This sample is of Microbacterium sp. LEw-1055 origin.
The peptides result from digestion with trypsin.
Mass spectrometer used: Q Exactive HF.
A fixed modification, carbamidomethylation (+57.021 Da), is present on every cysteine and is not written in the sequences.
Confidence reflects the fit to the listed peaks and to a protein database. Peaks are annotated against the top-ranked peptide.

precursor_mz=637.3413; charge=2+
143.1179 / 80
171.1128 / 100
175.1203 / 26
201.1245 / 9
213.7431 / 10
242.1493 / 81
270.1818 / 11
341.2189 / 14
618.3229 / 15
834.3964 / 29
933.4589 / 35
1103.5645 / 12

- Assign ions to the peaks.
  m/z 175.12: y(1) +R
m/z 618.32: y(6)
m/z 834.40: y(8) +TD
m/z 933.46: y(9) +V
m/z 1103.56: y(11) +AV
m/z 171.11: b(2) +AV
m/z 242.15: b(3) +A
m/z 341.22: b(4) +V
m/z 143.12: a(2)
m/z 201.12: internal VT
m/z 270.18: internal VAV

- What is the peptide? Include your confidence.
  1. AVAVVTDTAAAER [0.99]

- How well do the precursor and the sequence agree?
  The calculated value is m/z 637.3410, and the resulting error is +0.5 ppm.

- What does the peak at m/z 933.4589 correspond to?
  What appears at m/z 933.4589 is y(9), namely the last 9 residues (VTDTAAAER), charge 1+.

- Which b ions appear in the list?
  b2, b3 and b4.

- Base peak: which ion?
  The peak at m/z 171.1128 belongs to b(2), i.e. the first 2 residues (AV), charge 1+.